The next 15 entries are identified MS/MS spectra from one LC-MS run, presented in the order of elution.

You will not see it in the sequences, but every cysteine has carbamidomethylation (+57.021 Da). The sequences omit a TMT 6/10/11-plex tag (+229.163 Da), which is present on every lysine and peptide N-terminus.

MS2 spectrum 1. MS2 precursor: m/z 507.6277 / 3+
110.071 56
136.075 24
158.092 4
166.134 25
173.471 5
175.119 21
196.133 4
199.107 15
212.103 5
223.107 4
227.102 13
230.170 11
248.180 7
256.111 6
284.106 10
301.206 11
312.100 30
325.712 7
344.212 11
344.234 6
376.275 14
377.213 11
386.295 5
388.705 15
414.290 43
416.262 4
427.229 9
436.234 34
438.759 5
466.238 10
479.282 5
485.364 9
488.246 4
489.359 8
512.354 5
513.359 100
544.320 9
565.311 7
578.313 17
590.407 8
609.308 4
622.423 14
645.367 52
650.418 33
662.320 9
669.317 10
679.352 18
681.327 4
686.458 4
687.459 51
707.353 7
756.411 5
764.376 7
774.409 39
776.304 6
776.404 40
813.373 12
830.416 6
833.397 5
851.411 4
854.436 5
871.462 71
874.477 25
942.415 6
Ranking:
- AIVHPETQQLR (prob. 99%)
Modified residues: only the fixed ones | Formula: C64[13C]4H114N19[15N]O19 | Theoretical neutral mass: 1519.8674 Da | Error: -4.0 ppm | Backbone bonds with an ion: 9 of 10 | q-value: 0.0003 | Order not shown by the fragments: Q9-L10
Ion assignments: 110.07: Imm-H, 158.09: y1-NH3+, 175.12: y1+, 199.11: int PE-CO, 227.10: int PE, 230.17: intact tag, 301.21: b1+, 325.71: b4++, 386.30: a2+, 414.29: b2+, 416.26: y3+, 427.23: y7-H2O++, 436.23: y7++, 438.76: b6++, 485.36: a3+, 513.36: b3+, 544.32: y4+, 622.42: a4+, 645.37: y5+, 650.42: b4+, 774.41: y6+, 854.44: y7-NH3+, 871.46: y7+

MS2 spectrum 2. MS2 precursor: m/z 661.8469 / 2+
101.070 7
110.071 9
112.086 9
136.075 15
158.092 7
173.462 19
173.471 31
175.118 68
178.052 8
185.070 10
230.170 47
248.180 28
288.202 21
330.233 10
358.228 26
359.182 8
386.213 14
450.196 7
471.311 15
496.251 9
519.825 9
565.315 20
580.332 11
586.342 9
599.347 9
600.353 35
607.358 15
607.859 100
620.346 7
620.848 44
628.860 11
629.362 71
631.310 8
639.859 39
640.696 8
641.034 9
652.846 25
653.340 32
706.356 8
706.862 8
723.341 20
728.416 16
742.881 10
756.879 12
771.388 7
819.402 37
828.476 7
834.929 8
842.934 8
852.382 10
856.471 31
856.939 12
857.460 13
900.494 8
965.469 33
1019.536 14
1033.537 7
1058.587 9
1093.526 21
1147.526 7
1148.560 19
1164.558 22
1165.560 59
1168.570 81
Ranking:
- QLEQQYER (prob. 99%)
Modified residues: only the fixed ones | Formula: C54[13C]4H92N15[15N]O19 | Theoretical neutral mass: 1321.6829 Da | Error: -2.8 ppm | Backbone bonds with an ion: 7 of 7 | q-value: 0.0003 | Order not shown by the fragments: none
Ion assignments: 101.07: Imm-Q, 112.09: Imm-R-NH3, 136.08: Imm-Y, 158.09: y1-NH3+, 175.12: y1+, 230.17: intact tag, 330.23: a1+, 358.23: b1+, 450.20: y3-NH3+, 471.31: b2+, 600.35: b3+, 652.85: p-H2O++, 653.34: p-NH3++, 723.34: y5+, 728.42: b4+, 828.48: a5+, 852.38: y6+, 856.47: b5+, 965.47: y7+, 1019.54: b6+

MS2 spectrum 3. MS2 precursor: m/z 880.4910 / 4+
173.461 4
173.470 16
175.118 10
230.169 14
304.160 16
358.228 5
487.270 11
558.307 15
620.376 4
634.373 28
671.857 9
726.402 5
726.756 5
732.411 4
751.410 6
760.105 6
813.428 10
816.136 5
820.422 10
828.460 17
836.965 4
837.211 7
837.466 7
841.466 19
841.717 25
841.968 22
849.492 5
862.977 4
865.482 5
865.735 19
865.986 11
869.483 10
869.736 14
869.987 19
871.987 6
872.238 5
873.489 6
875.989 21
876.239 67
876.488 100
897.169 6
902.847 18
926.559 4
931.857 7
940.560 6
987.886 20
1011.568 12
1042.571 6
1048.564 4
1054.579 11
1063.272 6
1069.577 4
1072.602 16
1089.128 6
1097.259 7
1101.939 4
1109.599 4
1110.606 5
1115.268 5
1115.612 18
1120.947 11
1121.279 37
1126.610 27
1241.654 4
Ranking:
- QEAPASPKPASKPAETPAVTLGNREER (prob. 99%)
Modified residues: only the fixed ones | Formula: C144[13C]12H259N40[15N]3O48 | Theoretical neutral mass: 3517.9461 Da | Error: -3.2 ppm | Backbone bonds with an ion: 13 of 26 | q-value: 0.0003 | Order not shown by the fragments: P4-A5, P7-K8, P9-A10, S11-K12, P13-E15, P17-A18, V19-E25
Ion assignments: 175.12: y1+, 230.17: intact tag, 304.16: y2+, 358.23: b1+, 487.27: b2+, 558.31: b3+, 634.37: b8++, 671.86: y12++, 726.40: b5+, 751.41: y19+++, 760.11: b16+++, 813.43: b6+, 816.14: b18+++, 820.42: y15++, 875.99: p-H2O++++, 876.24: p-NH3++++, 876.49: p-NH3++++ 13C, 902.85: y21+++, 931.86: y22+++, 940.56: b12++, 987.89: y24+++, 1011.57: y25+++, 1042.57: y17++, 1054.58: y26+++, 1069.58: y18-NH3++, 1072.60: b25+++, 1089.13: b15++, 1115.61: b26+++, 1126.61: y19++, 1241.65: y11+

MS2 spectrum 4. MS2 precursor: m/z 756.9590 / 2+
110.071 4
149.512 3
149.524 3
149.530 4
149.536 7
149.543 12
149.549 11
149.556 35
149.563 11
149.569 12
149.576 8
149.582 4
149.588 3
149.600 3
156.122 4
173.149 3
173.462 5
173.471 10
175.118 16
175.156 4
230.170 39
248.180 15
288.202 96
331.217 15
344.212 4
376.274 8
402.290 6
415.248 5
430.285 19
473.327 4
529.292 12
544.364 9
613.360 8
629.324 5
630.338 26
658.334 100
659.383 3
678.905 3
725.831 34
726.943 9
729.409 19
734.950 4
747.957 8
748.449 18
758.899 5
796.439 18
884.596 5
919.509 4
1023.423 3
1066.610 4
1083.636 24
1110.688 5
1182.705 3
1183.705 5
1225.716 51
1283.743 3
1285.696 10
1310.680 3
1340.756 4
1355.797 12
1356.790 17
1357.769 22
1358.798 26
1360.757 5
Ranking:
- TVPKPEDIR (prob. 99%)
Modified residues: only the fixed ones | Formula: C62[13C]8H119N15[15N]2O19 | Theoretical neutral mass: 1511.9077 Da | Error: -2.8 ppm | Backbone bonds with an ion: 6 of 8 | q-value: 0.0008 | Order not shown by the fragments: P3-K4, P5-E6
Ion assignments: 175.12: y1+, 230.17: intact tag, 288.20: y2+, 331.22: b1+, 402.29: a2+, 430.29: b2+, 613.36: b7++, 629.32: y5+, 747.96: p-H2O++, 748.45: p-NH3++, 796.44: int PKPED, 884.60: b4+, 1066.61: y7-NH3+, 1083.64: y7+, 1110.69: b6+, 1182.71: y8+, 1225.72: b7+

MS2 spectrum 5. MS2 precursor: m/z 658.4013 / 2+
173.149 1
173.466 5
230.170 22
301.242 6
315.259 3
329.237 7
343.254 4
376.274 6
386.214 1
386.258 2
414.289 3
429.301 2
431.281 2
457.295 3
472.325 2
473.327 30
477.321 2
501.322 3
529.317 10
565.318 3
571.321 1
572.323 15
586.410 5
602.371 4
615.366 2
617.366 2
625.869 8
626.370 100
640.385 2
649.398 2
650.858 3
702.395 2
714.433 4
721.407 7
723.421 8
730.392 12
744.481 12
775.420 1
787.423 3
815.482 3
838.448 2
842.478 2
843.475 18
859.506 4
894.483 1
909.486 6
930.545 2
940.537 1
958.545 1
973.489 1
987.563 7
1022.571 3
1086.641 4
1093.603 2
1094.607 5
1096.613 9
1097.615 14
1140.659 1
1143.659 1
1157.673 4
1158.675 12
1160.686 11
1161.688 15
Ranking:
- VGADSALPK (prob. 99%)
Modified residues: only the fixed ones | Formula: C53[13C]8H104N12[15N]2O17 | Theoretical neutral mass: 1314.7913 Da | Error: -2.5 ppm | Backbone bonds with an ion: 7 of 8 | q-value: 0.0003 | Order not shown by the fragments: S5-A6
Ion assignments: 230.17: intact tag, 301.24: a1+, 329.24: b1+, 376.27: y1+, 386.26: b2+, 429.30: a3+, 457.30: b3+, 473.33: y2+, 572.32: b4+, 586.41: y3+, 649.40: p-H2O++, 702.40: a6+, 730.39: b6+, 744.48: y5+, 815.48: a7+, 842.48: y6-NH3+, 843.48: b7+, 859.51: y6+, 930.55: y7+, 987.56: y8+
Looks chimeric with: LADM[+15.9949]YTK, 2+, precursor 658.37. Ions: 414.29: b2+, 477.32: y2+, 529.32: b3+, 640.39: y3+, 787.42: y4+, 973.49: y6+

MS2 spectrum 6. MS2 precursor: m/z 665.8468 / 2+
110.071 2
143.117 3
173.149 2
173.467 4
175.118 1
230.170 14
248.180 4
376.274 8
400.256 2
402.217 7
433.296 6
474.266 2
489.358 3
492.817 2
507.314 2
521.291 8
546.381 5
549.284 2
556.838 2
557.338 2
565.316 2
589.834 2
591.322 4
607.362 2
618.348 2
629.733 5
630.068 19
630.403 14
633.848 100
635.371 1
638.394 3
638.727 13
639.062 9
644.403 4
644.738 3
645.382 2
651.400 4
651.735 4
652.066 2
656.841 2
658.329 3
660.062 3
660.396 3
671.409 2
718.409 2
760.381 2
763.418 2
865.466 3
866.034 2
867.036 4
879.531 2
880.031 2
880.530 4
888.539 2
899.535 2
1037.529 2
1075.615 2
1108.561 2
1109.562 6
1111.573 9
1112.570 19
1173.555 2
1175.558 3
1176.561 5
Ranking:
- GDFM[+15.9949]QMK (prob. 90%)
Modified residues: oxidation on M4 | Formula: C52[13C]8H97N11[15N]2O16S2 | Theoretical neutral mass: 1329.6827 Da | Error: -2.7 ppm | Backbone bonds with an ion: 5 of 6 | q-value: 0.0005 | Order not shown by the fragments: G1-D2
Ion assignments: 230.17: intact tag, 376.27: y1+, 402.22: b2+, 507.31: y2+, 521.29: a3+, 549.28: b3+, 618.35: y3-NH3+, 633.85: p-CH4SO++, 635.37: y3+, 656.84: p-H2O++, 718.41: y4-CH4SO+, 760.38: b5-CH4SO+

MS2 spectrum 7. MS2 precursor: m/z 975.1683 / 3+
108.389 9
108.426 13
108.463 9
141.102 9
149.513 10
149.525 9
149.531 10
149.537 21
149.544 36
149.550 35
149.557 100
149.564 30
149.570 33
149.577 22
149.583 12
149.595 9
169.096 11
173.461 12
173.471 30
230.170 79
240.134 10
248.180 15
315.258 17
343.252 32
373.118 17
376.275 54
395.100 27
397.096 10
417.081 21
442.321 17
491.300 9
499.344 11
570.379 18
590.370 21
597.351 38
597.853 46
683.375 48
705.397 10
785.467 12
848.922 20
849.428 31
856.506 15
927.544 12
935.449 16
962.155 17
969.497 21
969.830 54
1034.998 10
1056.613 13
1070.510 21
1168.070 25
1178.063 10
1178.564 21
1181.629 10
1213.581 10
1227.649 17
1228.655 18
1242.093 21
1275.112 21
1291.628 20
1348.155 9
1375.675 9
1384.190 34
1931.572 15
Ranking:
- LVGASQAAQGDSEDGDKMDVDK (prob. 99%)
Modified residues: only the fixed ones | Formula: C113[13C]12H206N29[15N]3O45S | Theoretical neutral mass: 2922.4849 Da | Error: -0.6 ppm | Backbone bonds with an ion: 14 of 21 | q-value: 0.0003 | Order not shown by the fragments: S5-Q6, Q9-D11, S12-D14, G15-D16, K17-M18
Ion assignments: 230.17: intact tag, 315.26: a1+, 343.25: b1+, 376.28: y1+, 442.32: b2+, 491.30: y2+, 499.34: b3+, 570.38: b4+, 590.37: y3+, 597.35: y6++, 597.85: y6++ 13C, 683.38: y8++, 705.40: y4+, 785.47: b6+, 848.92: y11++, 849.43: y11++ 13C, 856.51: b7+, 927.54: b8+, 969.50: p-NH3+++, 969.83: p-NH3+++ 13C, 1227.65: b11+, 1228.66: b11+ 13C

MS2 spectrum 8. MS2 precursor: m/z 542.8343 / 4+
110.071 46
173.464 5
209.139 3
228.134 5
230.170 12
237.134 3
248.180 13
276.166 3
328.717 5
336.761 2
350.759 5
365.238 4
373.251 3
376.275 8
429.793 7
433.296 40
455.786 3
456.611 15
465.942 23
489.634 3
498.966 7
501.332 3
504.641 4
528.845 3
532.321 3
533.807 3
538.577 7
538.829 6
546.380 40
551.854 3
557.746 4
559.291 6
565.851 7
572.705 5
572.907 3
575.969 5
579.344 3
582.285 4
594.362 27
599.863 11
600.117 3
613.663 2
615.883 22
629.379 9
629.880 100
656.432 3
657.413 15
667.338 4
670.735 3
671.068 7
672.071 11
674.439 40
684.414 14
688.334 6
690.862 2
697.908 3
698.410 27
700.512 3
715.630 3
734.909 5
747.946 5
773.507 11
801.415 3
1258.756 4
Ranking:
- LKPGFEGAHVQLGK (prob. 99%)
Modified residues: only the fixed ones | Formula: C92[13C]12H169N22[15N]3O24 | Theoretical neutral mass: 2167.3086 Da | Error: -0.2 ppm | Backbone bonds with an ion: 10 of 13 | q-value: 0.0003 | Order not shown by the fragments: L1-K2, P3-F5
Ion assignments: 110.07: Imm-H, 209.14: int HV-CO, 228.13: int VQ, 230.17: intact tag, 237.13: int HV, 350.76: b2++, 376.28: y1+, 433.30: y2+, 455.79: y6++, 465.94: b9+++, 498.97: b10+++, 501.33: b5++, 538.58: p-NH3++++, 538.83: p-NH3++++ 13C, 546.38: y3+, 565.85: b6++, 579.34: b12+++, 594.36: b7++, 629.88: b8++, 656.43: y4-H2O+, 657.41: y4-NH3+, 674.44: y4+, 698.41: b9++, 700.51: b2+, 734.91: y12++, 747.95: b10++, 773.51: y5+, 1258.76: b8+

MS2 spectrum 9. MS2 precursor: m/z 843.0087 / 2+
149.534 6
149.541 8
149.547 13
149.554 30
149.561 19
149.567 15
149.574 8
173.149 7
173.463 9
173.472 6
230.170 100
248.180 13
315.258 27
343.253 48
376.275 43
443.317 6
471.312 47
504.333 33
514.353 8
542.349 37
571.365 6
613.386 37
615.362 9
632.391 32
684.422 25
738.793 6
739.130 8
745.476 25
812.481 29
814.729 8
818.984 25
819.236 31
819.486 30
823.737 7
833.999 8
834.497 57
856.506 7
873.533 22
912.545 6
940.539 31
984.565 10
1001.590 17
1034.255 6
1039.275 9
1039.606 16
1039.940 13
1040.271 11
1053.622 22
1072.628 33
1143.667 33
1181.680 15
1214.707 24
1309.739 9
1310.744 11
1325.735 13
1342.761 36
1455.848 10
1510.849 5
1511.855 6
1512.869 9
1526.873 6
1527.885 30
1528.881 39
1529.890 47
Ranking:
- IQAAAQQLQQK (prob. 99%)
Modified residues: only the fixed ones | Formula: C68[13C]8H131N19[15N]2O21 | Theoretical neutral mass: 1684.0037 Da | Error: -0.5 ppm | Backbone bonds with an ion: 10 of 10 | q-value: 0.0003 | Order not shown by the fragments: none
Ion assignments: 230.17: intact tag, 315.26: a1+, 343.25: b1+, 376.28: y1+, 443.32: a2+, 471.31: b2+, 504.33: y2+, 514.35: a3+, 542.35: b3+, 613.39: b4+, 615.36: y3-NH3+, 632.39: y3+, 684.42: b5+, 745.48: y4+, 812.48: b6+, 834.00: p-H2O++, 834.50: p-NH3++, 856.51: y5-NH3+, 873.53: y5+, 912.55: a7+, 940.54: b7+, 984.57: y6-NH3+, 1001.59: y6+, 1053.62: b8+, 1072.63: y7+, 1143.67: y8+, 1181.68: b9+, 1214.71: y9+, 1309.74: b10+, 1310.74: b10+ 13C, 1325.74: y10-NH3+, 1342.76: y10+

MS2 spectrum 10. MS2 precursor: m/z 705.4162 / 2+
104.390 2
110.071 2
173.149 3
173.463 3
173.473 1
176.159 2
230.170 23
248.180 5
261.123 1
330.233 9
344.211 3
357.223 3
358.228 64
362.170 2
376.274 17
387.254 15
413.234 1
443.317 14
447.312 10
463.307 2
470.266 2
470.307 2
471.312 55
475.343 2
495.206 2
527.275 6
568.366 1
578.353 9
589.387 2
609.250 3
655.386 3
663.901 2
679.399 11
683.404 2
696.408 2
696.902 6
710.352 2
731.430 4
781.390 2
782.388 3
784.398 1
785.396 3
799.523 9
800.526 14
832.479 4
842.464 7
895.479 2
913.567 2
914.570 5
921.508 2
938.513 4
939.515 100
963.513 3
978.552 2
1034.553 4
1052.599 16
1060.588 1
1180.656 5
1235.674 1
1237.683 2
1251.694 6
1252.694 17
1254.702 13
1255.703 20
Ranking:
- QIPYTMAK (prob. 99%)
Modified residues: only the fixed ones | Formula: C59[13C]8H110N12[15N]2O16S | Theoretical neutral mass: 1408.8154 Da | Error: +1.7 ppm | Backbone bonds with an ion: 7 of 7 | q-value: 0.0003 | Order not shown by the fragments: none
Ion assignments: 230.17: intact tag, 261.12: int PY, 330.23: a1+, 358.23: b1+, 362.17: int PYT, 376.27: y1+, 443.32: a2+, 447.31: y2+, 470.27: y6++, 471.31: b2+, 568.37: b3+, 578.35: y3+, 679.40: y4+, 696.41: p-H2O++, 696.90: p-NH3++, 731.43: b4+, 832.48: b5+, 842.46: y5+, 921.51: y6-H2O+, 939.52: y6+, 963.51: b6+, 1034.55: b7+, 1052.60: y7+

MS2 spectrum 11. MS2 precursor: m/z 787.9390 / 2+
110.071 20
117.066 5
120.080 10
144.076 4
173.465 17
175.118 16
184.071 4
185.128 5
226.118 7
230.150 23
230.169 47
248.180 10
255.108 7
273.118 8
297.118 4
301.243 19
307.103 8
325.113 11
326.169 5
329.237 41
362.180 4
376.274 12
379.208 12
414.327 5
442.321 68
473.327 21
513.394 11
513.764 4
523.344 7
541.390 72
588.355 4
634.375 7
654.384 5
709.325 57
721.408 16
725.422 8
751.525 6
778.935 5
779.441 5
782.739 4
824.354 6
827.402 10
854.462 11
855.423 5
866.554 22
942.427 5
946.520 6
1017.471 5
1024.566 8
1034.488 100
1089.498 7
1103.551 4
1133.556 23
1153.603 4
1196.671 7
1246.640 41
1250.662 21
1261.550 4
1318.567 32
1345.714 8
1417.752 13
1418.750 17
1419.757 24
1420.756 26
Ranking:
- VLVPIDSNEFGR (prob. 99%)
Modified residues: only the fixed ones | Formula: C68[13C]4H116N17[15N]O21 | Theoretical neutral mass: 1573.8667 Da | Error: -2.1 ppm | Backbone bonds with an ion: 7 of 11 | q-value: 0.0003 | Order not shown by the fragments: P4-I5, S7-E9, F10-G11
Ion assignments: 120.08: Imm-F, 175.12: y1+, 230.17: intact tag, 301.24: a1+, 326.17: int PID, 329.24: b1+, 362.18: y3-NH3+, 379.21: y3+, 414.33: a2+, 442.32: b2+, 513.39: a3+, 541.39: b3+, 709.33: y6+, 751.53: b5+, 778.94: p-H2O++, 779.44: p-H2O++ 13C, 824.35: y7+, 866.55: b6+, 1017.47: y9-NH3+, 1034.49: y9+, 1133.56: y10+, 1196.67: b9+, 1246.64: y11+

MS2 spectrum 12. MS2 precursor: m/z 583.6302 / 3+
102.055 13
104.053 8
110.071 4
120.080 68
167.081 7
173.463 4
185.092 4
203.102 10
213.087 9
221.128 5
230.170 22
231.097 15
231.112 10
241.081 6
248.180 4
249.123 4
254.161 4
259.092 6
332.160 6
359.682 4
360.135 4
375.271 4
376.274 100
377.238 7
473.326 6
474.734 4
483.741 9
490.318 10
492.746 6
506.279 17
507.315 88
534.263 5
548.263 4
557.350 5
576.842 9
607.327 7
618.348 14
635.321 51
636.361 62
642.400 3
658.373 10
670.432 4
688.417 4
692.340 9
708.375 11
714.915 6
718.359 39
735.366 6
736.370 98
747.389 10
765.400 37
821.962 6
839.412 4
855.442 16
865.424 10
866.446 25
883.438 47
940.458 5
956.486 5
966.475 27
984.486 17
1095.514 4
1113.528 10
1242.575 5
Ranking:
- FEETFTEEMK (prob. 99%)
Modified residues: only the fixed ones | Formula: C73[13C]8H123N13[15N]2O25S | Theoretical neutral mass: 1747.8744 Da | Error: -3.2 ppm | Backbone bonds with an ion: 9 of 9 | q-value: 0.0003 | Order not shown by the fragments: none
Ion assignments: 102.06: Imm-E, 104.05: Imm-M, 120.08: Imm-F, 203.10: int ET-CO, 213.09: int ET-H2O, 221.13: int TF-CO, 230.17: intact tag, 231.10: int ET, 231.11: int TF-H2O, 241.08: int EE-H2O, 249.12: int TF, 254.16: y2++, 259.09: int EE, 376.27: y1+, 377.24: b1+, 506.28: b2+, 507.32: y2+, 607.33: a3+, 618.35: y3-H2O+, 635.32: b3+, 636.36: y3+, 708.38: a4+, 718.36: b4-H2O+, 736.37: b4+, 747.39: y4-H2O+, 765.40: y4+, 855.44: a5+, 865.42: b5-H2O+, 866.45: y5+, 883.44: b5+, 956.49: a6+, 966.48: b6-H2O+, 984.49: b6+, 1095.51: b7-H2O+, 1113.53: b7+, 1242.58: b8+

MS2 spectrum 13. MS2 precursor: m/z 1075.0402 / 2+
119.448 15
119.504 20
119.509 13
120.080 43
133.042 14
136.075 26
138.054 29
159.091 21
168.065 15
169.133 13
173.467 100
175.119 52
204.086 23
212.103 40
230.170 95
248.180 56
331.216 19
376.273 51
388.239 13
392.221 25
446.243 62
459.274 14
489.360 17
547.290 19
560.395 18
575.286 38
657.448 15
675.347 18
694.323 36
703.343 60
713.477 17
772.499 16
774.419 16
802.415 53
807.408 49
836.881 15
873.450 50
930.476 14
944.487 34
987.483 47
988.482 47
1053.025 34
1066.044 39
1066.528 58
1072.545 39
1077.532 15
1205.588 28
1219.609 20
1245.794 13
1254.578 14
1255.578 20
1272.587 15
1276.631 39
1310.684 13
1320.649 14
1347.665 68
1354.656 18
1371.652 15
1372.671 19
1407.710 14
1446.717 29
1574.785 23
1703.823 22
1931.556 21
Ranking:
- TDEQVAAQFTSYYLQR (prob. 99%)
Modified residues: only the fixed ones | Formula: C93[13C]4H146N23[15N]O31 | Theoretical neutral mass: 2148.0690 Da | Error: -1.5 ppm | Backbone bonds with an ion: 11 of 15 | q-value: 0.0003 | Order not shown by the fragments: S11-Q15
Ion assignments: 120.08: Imm-F, 136.08: Imm-Y, 175.12: y1+, 230.17: intact tag, 331.22: b1+, 446.24: b2+, 547.29: a3+, 575.29: b3+, 675.35: a4+, 703.34: b4+, 774.42: a5+, 802.42: b5+, 873.45: b6+, 930.48: y7+, 944.49: b7+, 1066.04: p-H2O++, 1066.53: p-NH3++, 1072.55: b8+, 1077.53: y8+, 1205.59: y9+, 1219.61: b9+, 1276.63: y10+, 1320.65: b10+, 1347.67: y11+, 1446.72: y12+, 1574.79: y13+, 1703.82: y14+

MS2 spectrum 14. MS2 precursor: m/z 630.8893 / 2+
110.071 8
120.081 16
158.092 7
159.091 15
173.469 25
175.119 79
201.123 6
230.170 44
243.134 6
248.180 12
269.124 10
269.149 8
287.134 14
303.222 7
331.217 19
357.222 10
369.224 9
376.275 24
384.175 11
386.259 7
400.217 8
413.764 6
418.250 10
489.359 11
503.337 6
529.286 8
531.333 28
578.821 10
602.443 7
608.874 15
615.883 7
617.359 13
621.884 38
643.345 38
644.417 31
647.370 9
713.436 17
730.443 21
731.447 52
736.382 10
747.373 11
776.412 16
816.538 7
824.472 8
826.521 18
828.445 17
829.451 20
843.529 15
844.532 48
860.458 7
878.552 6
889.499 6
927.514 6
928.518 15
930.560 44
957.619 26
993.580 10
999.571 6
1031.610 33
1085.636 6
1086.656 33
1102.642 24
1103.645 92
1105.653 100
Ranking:
- TSIISLLER (prob. 99%)
Modified residues: only the fixed ones | Formula: C53[13C]4H102N13[15N]O17 | Theoretical neutral mass: 1259.7652 Da | Error: -0.9 ppm | Backbone bonds with an ion: 8 of 8 | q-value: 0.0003 | Order not shown by the fragments: none
Ion assignments: 158.09: y1-NH3+, 175.12: y1+, 201.12: int SI, 230.17: intact tag, 243.13: int LE, 287.13: y2-NH3+, 303.22: a1+, 331.22: b1+, 400.22: y3-NH3+, 418.25: b2+, 503.34: a3+, 531.33: b3+, 617.36: y5+, 621.88: p-H2O++, 644.42: b4+, 713.44: b5-H2O+, 730.44: y6+, 731.45: b5+, 816.54: a6+, 826.52: b6-H2O+, 843.53: y7+, 844.53: b6+, 930.56: y8+, 957.62: b7+, 1086.66: b8+

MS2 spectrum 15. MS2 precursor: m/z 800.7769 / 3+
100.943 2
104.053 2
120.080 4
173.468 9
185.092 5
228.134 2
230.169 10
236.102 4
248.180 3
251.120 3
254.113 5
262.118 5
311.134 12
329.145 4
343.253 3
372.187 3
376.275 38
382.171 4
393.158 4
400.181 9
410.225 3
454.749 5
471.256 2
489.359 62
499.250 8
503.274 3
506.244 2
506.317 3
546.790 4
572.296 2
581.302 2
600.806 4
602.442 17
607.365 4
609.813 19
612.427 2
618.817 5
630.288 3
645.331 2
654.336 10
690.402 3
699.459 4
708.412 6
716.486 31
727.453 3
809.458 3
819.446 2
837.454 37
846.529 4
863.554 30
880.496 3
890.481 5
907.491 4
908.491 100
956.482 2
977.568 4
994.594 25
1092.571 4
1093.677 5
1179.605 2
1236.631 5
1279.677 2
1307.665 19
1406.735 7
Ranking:
- LYTTEAPSSGAVMFNILK (prob. 99%)
Modified residues: only the fixed ones | Formula: C104[13C]8H180N22[15N]2O31S | Theoretical neutral mass: 2399.3176 Da | Error: -3.6 ppm | Backbone bonds with an ion: 16 of 17 | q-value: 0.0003 | Order not shown by the fragments: P7-S8
Ion assignments: 104.05: Imm-M, 120.08: Imm-F, 185.09: int PS, 228.13: int NI, 230.17: intact tag, 262.12: int FN, 329.15: int PSSG, 343.25: b1+, 376.28: y1+, 393.16: int MFN, 400.18: int PSSGA, 489.36: y2+, 499.25: int PSSGAV, 506.24: int MFNI, 506.32: b2+, 602.44: y3+, 607.37: b3+, 690.40: b4-H2O+, 699.46: y4-NH3+, 708.41: b4+, 716.49: y4+, 809.46: a5+, 819.45: b5-H2O+, 837.45: b5+, 846.53: y5-NH3+, 863.55: y5+, 880.50: a6+, 890.48: b6-H2O+, 908.49: b6+, 977.57: y6-NH3+, 994.59: y6+, 1092.57: b8+, 1179.61: b9+, 1236.63: b10+, 1279.68: a11+, 1307.67: b11+, 1406.74: b12+

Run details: Biological source: Thermochaetoides thermophila. Conditions of this sample: strain: CGMCC 3.17990; material: mycelium; medium: CCM medium; time: 3 days growth; temperature: 30, 50 and 55 °C mixed in one TMT set; fraction: 4. The protein sample was treated with trypsin for digestion. The mass spectrometer used was Q Exactive Plus, with HCD as the fragmentation method.